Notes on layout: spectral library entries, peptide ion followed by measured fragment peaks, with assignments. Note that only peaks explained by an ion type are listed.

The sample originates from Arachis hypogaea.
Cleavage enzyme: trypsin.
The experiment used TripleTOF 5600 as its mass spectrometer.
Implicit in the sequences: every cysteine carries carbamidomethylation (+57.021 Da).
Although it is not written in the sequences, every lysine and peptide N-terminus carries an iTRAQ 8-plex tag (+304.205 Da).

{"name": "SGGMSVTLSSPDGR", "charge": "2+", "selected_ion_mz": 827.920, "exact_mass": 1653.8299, "peaks": [[232.141, 9, "y2"], [392.244, 3, "b1"], [444.220, 3, "y4"], [618.278, 2, "y6"], [818.905, 2, "precursor-H2O^2"], [832.407, 2, "y8"], [924.467, 2, "b7"], [1018.518, 5, "y10"], [1149.556, 3, "y11"], [1206.594, 2, "y12"], [1263.577, 2, "y13"], [1423.693, 2, "b12"], [1654.842, 100, "precursor"]]}
ID confidence: 0.99